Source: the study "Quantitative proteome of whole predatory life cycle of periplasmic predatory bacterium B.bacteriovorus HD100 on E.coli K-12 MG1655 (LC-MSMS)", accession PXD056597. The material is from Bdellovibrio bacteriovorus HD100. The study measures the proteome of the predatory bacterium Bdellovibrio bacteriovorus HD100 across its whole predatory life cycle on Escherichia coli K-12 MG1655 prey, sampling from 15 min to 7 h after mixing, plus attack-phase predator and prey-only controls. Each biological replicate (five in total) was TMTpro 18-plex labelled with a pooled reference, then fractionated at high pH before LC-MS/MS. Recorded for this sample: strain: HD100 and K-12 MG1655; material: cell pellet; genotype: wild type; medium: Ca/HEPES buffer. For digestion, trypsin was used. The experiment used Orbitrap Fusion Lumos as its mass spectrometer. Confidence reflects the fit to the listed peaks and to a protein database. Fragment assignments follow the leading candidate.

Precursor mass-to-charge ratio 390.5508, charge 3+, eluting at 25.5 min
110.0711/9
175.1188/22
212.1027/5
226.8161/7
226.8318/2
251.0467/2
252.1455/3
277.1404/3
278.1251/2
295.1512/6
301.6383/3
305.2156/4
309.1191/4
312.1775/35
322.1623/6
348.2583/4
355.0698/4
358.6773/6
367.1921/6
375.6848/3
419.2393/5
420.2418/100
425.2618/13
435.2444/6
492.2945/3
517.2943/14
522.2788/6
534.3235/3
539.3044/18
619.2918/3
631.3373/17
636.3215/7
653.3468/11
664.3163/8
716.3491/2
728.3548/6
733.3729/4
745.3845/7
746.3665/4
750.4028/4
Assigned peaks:
175.1188 y1 +R
312.1775 y2 +H
425.2618 y3 +I
539.3044 y4 +N
653.3468 y5 +N
750.4028 y6 +P
420.2418 b1 +(tmtpro)-D
517.2943 b2 +P
631.3373 b3 +N
745.3845 b4 +N
295.1512 y2-NH3
522.2788 y4-NH3
636.3215 y5-NH3
733.3729 y6-NH3
367.1921 y6-NH3++
728.3548 b4-NH3
212.1027 internal PN
110.0711 imm. H
305.2156 cleaved tag
Possible identities:
1) (tmtpro)-DPNNIHR (99%)
Mass error: +2.7 ppm | Backbone bonds with an ion: 6 of 6 | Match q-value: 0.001 | Precursor neutral mass: 1168.631 Da